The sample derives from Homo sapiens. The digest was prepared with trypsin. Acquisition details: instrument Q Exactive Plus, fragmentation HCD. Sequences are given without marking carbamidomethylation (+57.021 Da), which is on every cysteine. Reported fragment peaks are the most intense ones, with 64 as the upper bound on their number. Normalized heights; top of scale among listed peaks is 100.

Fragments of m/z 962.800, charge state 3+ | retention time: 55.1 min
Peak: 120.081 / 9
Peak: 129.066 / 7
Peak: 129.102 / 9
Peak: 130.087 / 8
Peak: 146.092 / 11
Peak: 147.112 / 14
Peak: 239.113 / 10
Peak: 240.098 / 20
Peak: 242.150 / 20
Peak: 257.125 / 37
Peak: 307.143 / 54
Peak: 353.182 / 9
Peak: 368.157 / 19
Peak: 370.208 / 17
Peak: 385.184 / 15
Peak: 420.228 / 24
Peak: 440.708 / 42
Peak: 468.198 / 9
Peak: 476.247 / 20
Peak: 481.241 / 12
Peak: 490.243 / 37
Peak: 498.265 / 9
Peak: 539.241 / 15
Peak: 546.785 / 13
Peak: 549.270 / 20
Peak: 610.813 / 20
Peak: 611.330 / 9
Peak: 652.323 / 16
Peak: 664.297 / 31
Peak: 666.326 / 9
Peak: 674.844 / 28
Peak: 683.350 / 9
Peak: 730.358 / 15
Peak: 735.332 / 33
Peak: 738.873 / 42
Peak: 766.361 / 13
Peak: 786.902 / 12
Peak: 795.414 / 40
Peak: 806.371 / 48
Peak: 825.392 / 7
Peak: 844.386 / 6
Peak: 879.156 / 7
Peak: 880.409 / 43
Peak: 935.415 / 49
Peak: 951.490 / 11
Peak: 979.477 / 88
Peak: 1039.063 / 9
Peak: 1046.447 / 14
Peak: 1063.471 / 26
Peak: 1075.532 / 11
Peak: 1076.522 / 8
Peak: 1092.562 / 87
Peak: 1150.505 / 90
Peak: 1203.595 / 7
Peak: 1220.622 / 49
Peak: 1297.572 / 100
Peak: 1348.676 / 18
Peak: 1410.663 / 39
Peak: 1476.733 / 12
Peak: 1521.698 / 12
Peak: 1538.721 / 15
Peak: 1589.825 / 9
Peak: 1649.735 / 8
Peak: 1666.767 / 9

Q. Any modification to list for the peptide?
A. No reportable modification.

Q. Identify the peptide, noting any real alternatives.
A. {"CAVHALNNVLQQQLFSQEAADEICK": "almost certain, 99%"}

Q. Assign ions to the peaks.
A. F immonium = 120.081 | y1-H2O = 129.102 | y1-NH3 = 130.087 | y1 = 147.112 | LQ internal = 242.150 | QQ internal = 257.125 | y2 = 307.143 | LQQ internal = 370.208 | QQQ internal = 385.184 | y3 = 420.228 | b8++ = 440.708 | b4 = 468.198 | QLFS internal = 476.247 | b9-H2O++ = 481.241 | b9++ = 490.243 | LQQQ internal = 498.265 | b5 = 539.241 | b10++ = 546.785 | y4 = 549.270 | b11++ = 610.813 | b6 = 652.323 | y5 = 664.297 | b12-NH3++ = 666.326 | b12++ = 674.844 | b13-NH3++ = 730.358 | y6 = 735.332 | b13++ = 738.873 | b7 = 766.361 | b14-NH3++ = 786.902 | b14++ = 795.414 | y7 = 806.371 | b8 = 880.409 | y8 = 935.415 | b9 = 979.477 | y9-NH3 = 1046.447 | y9 = 1063.471 | b10-NH3 = 1075.532 | b10 = 1092.562 | y10 = 1150.505 | b11-NH3 = 1203.595 | b11 = 1220.622 | y11 = 1297.572 | b12 = 1348.676 | y12 = 1410.663 | b13 = 1476.733 | y13-NH3 = 1521.698 | y13 = 1538.721 | b14 = 1589.825 | y14-NH3 = 1649.735 | y14 = 1666.767

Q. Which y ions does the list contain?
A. y1, y2, y3, y4, y5, y6, y7, y8, y9, y10, y11, y12, y13 and y14.

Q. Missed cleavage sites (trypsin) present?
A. No site was missed.

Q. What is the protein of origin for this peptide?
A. Josephin-2 (JOSD2, Q8TAC2), residues 24 to 48.